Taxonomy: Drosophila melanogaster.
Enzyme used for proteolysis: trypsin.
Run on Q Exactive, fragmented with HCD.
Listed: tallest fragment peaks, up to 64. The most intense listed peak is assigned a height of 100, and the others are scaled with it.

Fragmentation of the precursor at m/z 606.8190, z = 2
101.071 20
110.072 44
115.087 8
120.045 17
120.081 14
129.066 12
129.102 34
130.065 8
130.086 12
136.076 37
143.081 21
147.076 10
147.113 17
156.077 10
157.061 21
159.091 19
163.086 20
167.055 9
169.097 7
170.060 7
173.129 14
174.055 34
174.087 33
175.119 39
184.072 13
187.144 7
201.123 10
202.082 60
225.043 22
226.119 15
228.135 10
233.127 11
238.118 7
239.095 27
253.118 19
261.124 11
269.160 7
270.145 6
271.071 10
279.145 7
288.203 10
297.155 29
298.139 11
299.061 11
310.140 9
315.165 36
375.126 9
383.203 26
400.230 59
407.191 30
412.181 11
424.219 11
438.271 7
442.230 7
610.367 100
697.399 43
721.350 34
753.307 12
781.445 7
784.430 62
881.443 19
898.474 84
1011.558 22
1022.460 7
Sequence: NSLNSSPLPQR
Estimated probability: 99%
Mods: none; Mass error: -2.0 ppm; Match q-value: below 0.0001; Species: Drosophila melanogaster; Residues whose order the peaks leave open: N1-S2, P7-L8, P9-Q10
Marked peaks:
101.071 20 imm. Q
110.072 44 unassigned
115.087 8 unassigned
120.045 17 unassigned
120.081 14 unassigned
129.066 12 unassigned
129.102 34 unassigned
130.065 8 unassigned
130.086 12 unassigned
136.076 37 unassigned
143.081 21 unassigned
147.076 10 unassigned
147.113 17 unassigned
156.077 10 unassigned
157.061 21 unassigned
159.091 19 unassigned
163.086 20 unassigned
167.055 9 unassigned
169.097 7 unassigned
170.060 7 unassigned
173.129 14 internal SL-CO
174.055 34 unassigned
174.087 33 a2
175.119 39 y1
184.072 13 b2-H2O
187.144 7 unassigned
201.123 10 internal SL
202.082 60 b2
225.043 22 unassigned
226.119 15 internal PQ
228.135 10 internal LN
233.127 11 unassigned
238.118 7 unassigned
239.095 27 unassigned
253.118 19 unassigned
261.124 11 unassigned
269.160 7 unassigned
270.145 6 unassigned
271.071 10 unassigned
279.145 7 unassigned
288.203 10 unassigned
297.155 29 b3-H2O
298.139 11 b3-NH3
299.061 11 unassigned
310.140 9 unassigned
315.165 36 b3
375.126 9 unassigned
383.203 26 y3-NH3
400.230 59 y3
407.191 30 unassigned
412.181 11 b4-NH3
424.219 11 unassigned
438.271 7 unassigned
442.230 7 unassigned
610.367 100 y5
697.399 43 y6
721.350 34 unassigned
753.307 12 unassigned
781.445 7 unassigned
784.430 62 y7
881.443 19 y8-NH3
898.474 84 y8
1011.558 22 y9
1022.460 7 unassigned